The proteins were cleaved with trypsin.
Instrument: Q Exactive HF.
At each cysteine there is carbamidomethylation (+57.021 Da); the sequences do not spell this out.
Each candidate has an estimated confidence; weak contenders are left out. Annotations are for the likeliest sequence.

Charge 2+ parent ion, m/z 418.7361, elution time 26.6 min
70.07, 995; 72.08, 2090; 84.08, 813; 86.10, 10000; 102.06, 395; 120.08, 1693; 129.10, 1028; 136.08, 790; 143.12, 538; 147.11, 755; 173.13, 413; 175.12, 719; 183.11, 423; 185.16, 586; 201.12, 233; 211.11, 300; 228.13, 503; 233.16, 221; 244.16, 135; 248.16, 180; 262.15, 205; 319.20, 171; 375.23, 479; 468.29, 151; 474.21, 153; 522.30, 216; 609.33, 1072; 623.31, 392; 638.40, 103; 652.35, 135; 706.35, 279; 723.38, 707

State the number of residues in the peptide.
7 amino acid residues.

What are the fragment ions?
L/I immonium at 86.10 | F immonium at 120.08 | internal LS-28 at 173.13 | y1 at 175.12 | internal LS-18 at 183.11 | internal LS at 201.12 | b2-17 at 211.11 | b2 at 228.13 | y2 at 262.15 | y3 at 375.23 | y4 at 522.30 | y5 at 609.33 | y6-17 at 706.35 | y6 at 723.38

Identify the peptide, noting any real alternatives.
INSFLSR
Probability: 99%

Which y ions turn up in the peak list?
y1, y2, y3, y4, y5 and y6.

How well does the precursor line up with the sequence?
The deviation from the calculated m/z of 418.7349 is +2.9 ppm.